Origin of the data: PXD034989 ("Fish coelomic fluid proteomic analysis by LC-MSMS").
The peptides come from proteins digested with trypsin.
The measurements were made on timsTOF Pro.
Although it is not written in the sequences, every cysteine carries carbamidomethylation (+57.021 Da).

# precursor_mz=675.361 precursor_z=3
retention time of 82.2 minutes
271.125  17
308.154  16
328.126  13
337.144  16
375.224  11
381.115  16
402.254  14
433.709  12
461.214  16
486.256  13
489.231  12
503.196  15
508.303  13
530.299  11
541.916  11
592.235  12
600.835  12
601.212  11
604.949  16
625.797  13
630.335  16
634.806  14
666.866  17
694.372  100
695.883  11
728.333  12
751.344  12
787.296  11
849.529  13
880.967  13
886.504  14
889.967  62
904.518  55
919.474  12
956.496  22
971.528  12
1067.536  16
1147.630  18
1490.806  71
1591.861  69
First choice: FVWTTLEDKPIFATIDK
Match probability: 90%
Mods: none; Explained intensity: 48%; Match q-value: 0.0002; Measured neutral mass: 2023.061 Da
Peak labels: {"y6": 694.37, "y13": 1490.81, "y14": 1591.86, "y8": 904.52, "y10": 1147.63, "y11-NH3++": 630.34, "y8-H2O": 886.50, "int(LEDK)": 486.26, "y15-NH3++": 880.97, "y9-NH3++": 508.30, "y3": 375.22, "int(PIFAT)": 530.30}